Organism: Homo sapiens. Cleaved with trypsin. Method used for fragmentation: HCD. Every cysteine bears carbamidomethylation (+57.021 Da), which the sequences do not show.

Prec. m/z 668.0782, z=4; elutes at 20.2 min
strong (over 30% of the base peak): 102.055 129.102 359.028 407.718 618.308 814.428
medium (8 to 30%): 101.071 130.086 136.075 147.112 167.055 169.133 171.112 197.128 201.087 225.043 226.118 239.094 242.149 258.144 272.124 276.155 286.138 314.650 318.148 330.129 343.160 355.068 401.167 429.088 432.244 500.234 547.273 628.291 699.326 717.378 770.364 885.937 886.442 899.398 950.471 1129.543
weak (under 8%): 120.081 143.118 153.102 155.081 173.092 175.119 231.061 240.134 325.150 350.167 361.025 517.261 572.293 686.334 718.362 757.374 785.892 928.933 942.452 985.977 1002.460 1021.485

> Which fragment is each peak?
129.102 [y1-H2O] | 814.428 [y8] | 102.055 [Imm-E] | 618.308 [y6] | 407.718 [y8 2+] | 432.244 [y4] | 171.112 [b1] | 147.112 [y1] | 258.144 [a2] | 169.133 [int. PV-CO] | 886.442 [y17 2+ isotope] | 401.167 [b3] | 699.326 [b6] | 201.087 [b3 2+] | 628.291 [b5] | 717.378 [y7] | 130.086 [y1-NH3] | 276.155 [y2] | 286.138 [b2] | 101.071 [Imm-Q] | 314.650 [b5 2+] | 547.273 [y5] | 197.128 [int. PV] | 272.124 [int. AAE] | 770.364 [b7] | 500.234 [b4] | 330.129 [int. DDV] | 343.160 [int. DVQ] | 1129.543 [y11] | 950.471 [y18 2+] | 885.937 [y17 2+] | 899.398 [b8] | 231.061 [int. DD] | 985.977 [y19 2+] | 1021.485 [y20 2+] | 785.892 [y15 2+] | 143.118 [a1] | 350.167 [b6 2+]

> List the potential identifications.
1) [+42.0106]-KDDVQAAEAEANKKDEAPVADGVEK, 0.99

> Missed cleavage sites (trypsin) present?
Number missed: 3, directly after K1, K13 and K14.

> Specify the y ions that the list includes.
y1, y2, y4, y5, y6, y7, y8, y11, y15, y17, y18, y19 and y20.

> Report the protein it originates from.
Neuromodulin (GAP43, P17677), residues 56 to 80.

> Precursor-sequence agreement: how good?
With a calculated m/z of 668.0780, the error comes to +0.3 ppm.